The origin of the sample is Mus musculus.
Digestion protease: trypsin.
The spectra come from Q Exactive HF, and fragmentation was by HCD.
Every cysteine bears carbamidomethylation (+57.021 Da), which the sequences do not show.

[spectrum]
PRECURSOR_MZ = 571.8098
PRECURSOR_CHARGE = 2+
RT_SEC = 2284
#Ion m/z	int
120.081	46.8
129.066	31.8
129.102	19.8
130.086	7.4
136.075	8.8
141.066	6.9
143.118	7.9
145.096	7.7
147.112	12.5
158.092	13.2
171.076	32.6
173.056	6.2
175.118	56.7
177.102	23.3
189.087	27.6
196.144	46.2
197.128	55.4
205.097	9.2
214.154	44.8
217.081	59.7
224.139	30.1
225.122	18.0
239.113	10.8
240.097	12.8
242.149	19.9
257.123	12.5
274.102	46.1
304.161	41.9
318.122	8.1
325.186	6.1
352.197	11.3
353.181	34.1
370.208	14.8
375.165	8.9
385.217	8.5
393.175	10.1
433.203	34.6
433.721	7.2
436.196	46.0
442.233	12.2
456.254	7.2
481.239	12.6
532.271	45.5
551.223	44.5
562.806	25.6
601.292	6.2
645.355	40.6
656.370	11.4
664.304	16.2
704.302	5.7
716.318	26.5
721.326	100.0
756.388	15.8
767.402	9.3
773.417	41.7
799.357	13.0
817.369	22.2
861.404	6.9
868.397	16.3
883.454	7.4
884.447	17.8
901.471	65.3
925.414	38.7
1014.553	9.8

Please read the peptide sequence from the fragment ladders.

For the precursor at m/z 571.8098 in charge state 2+, the neutral mass is 1141.605 Da.

y series, read from the C-terminus, beginning at water plus a proton (19.018):
y1 175.118: +156.100 = R
y2 304.161: +129.043 = E
y3 433.203: +129.042 = E
y4 532.271: +99.068 = V
y5 645.355: +113.084 = L/I
y6 773.417: +128.062 = Q
y7 901.471: +128.054 = Q
y8 1014.553: +113.082 = L/I
Last y ion to MH+: 128.06 = Q

Reading from the N-terminal end, the b series starts at a proton (1.007):
b2 242.149: +241.142 = a mass that would fit L/I + Q
b3 370.208: +128.059 = Q

The matching peptide is QLQQLVEER; 1141.609 Da is its calculated mass. Note that the steps do not separate L from I.

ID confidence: high, 99%
Annotated peaks: 158.092: y1-NH3, 175.118: y1, 214.154: a2, 224.139: b2-H2O, 225.122: b2-NH3, 242.149: b2, 257.123: int QQ, 304.161: y2, 352.197: b3-H2O, 353.181: b3-NH3, 370.208: b3, 433.203: y3, 442.233: y7-H2O^2, 481.239: b4-NH3, 532.271: y4, 562.806: prec-H2O^2, 645.355: y5, 756.388: y6-NH3, 773.417: y6, 883.454: y7-H2O, 884.447: y7-NH3, 901.471: y7, 1014.553: y8
Probable second peptide in the scan: TDGFGIDTCR (2+), giving 217.081: b2, 274.102: b3, 436.196: y3, 551.223: y4, 664.304: y5, 721.326: y6, 868.397: y7, 925.414: y8